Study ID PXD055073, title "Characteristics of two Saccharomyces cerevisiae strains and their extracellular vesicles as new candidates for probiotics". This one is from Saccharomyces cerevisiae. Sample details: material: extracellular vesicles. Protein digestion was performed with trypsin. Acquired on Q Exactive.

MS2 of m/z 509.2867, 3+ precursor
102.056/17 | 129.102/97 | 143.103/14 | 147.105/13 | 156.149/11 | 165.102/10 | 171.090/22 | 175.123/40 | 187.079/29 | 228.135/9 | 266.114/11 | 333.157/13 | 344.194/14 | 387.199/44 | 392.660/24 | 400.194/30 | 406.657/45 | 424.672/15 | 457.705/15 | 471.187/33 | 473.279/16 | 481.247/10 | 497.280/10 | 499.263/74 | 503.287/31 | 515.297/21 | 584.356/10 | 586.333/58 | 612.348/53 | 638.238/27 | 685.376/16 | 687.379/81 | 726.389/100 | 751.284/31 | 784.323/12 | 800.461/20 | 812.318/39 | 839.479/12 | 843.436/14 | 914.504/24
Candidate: RAGDVLNLTAKPDR
Assignment confidence: 99%
Alternatives: none found
Modifications: none
Calculated monoisotopic mass: 1524.8372 Da
Intensity explained: 53%
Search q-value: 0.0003
Taxon: Saccharomyces cerevisiae
Measured neutral mass: 1524.838 Da
Residues whose order the peaks leave open: A2-D4, P12-R14
Explained peaks:
b7	726.389
y6	687.379
b5	499.263
y5	586.333
b6	612.348
y3	387.199
p-H2O³⁺	503.287
b4	400.194
y8	914.504
y4	515.297
y7	800.461
y13²⁺	685.376
y6²⁺	344.194
b8	839.479
y4-H2O	497.280
b5-H2O	481.247
a6	584.356
int LN	228.135